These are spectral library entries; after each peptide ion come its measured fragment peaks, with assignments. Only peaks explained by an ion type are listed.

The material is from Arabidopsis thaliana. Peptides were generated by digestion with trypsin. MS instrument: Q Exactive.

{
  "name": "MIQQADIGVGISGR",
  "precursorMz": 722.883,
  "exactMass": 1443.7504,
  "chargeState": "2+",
  "mz": [101.071,104.053,175.119,217.137,245.131,257.124,258.145,319.173,373.191,489.279,591.816,645.367,758.453,873.480,944.515,1072.576,1183.609,1200.632],
  "intensity": [0.528,0.171,0.416,1.000,0.180,0.190,0.074,0.193,0.088,0.441,0.176,0.784,0.612,0.416,0.584,0.408,0.087,0.182],
  "annotation": ["imm(Q)","imm(M)","y1+","a2+","b2+","internal QQ","internal GIS","y3+","b3+","y5+","y12-H2O++","y7+","y8+","y9+","y10+","y11+","y12-NH3+","y12+"]
}
Confidence: 99%